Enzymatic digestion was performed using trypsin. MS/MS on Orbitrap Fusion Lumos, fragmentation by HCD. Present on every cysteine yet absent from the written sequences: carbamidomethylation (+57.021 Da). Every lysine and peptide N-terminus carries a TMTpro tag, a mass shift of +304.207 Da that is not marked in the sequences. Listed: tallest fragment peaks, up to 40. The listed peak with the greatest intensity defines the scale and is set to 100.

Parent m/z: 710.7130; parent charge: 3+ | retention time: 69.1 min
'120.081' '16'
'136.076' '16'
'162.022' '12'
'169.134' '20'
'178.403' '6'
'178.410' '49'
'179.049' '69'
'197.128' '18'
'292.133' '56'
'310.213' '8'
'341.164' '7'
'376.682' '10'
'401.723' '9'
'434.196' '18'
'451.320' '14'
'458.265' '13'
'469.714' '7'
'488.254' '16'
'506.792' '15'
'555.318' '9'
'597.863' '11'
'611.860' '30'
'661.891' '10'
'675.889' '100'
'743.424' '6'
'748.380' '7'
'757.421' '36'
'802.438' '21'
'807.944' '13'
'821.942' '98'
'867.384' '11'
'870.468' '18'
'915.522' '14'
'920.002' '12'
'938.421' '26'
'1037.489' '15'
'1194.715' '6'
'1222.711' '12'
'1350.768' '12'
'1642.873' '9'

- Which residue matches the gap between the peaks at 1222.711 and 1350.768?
  A residue mass of 128.059, that of glutamine (Q), matches the observed gap of 128.057.

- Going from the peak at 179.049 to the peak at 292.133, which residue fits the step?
  Difference 113.084, in line with leucine or isoleucine (L/I) (residue mass 113.084).

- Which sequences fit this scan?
  ERPDLPPIQYEPVLC (secure)

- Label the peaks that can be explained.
  179.049 -> y1; 292.133 -> y2; 488.254 -> y4; 802.438 -> b4; 401.723 -> b4++; 915.522 -> b5; 458.265 -> b5++; 506.792 -> b6++; 555.318 -> b7++; 1222.711 -> b8; 611.860 -> b8++; 1350.768 -> b9; 675.889 -> b9++; 757.421 -> b10++; 1642.873 -> b11; 821.942 -> b11++; 870.468 -> b12++; 920.002 -> b13++; 1194.715 -> a8; 169.134 -> int. PV-CO; 197.128 -> int. PV; 310.213 -> int. PVL; 136.076 -> imm. Y

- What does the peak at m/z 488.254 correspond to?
  That peak, m/z 488.254, is y4: the last 4 residues (PVLC), charge 1+.